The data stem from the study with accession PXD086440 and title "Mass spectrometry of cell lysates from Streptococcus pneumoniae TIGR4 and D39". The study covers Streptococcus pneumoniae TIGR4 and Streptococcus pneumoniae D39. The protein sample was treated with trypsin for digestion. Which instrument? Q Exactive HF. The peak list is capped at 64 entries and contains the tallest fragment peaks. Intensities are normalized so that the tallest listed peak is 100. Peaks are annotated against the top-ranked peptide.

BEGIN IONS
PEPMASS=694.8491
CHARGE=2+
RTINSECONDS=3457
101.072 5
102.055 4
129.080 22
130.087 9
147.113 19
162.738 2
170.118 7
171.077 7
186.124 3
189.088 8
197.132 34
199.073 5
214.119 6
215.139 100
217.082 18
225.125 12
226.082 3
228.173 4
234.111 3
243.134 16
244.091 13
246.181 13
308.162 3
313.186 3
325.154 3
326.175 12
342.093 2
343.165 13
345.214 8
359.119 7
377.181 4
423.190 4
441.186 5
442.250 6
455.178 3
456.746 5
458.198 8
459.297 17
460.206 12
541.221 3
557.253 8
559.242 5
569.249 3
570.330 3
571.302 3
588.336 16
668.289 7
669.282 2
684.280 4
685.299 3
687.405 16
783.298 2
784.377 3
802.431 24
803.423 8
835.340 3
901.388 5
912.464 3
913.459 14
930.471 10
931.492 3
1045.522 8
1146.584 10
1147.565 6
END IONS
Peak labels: 147.113 (y1 +K), 246.181 (y2 +V), 459.297 (y4 +NV), 588.336 (y5 +E), 687.405 (y6 +V), 802.431 (y7 +D), 1045.522 (y9 +DQ), 243.134 (b2 +EI), 130.087 (y1-NH3), 228.173 (y2-H2O), 570.330 (y5-H2O), 571.302 (y5-NH3), 913.459 (y8-NH3), 456.746 (y8-H2O++), 225.125 (b2-H2O), 326.175 (b3-H2O), 569.249 (b5-H2O), 684.280 (b6-H2O), 102.055 (a1), 215.139 (a2), 186.124 (internal-NV-CO), 189.088 (internal-TD-CO), 199.073 (internal-TD-H2O), 214.119 (internal-NV), 217.082 (internal-TD), 244.091 (internal-DQ), 313.186 (internal-NVV), 359.119 (internal-DQD), 101.072 (Q immonium)
Leading candidate: EITDQDVENVVK [99%]
PTMs: none
Theoretical neutral mass: 1387.6831 Da
Protein: Cell division protein FtsA (ftsA, A0A0H2ZPT5)
Position in protein: 101-112
Taxon: Streptococcus pneumoniae
Stretches of unproven order: E1-I2, D4-Q5, N9-V10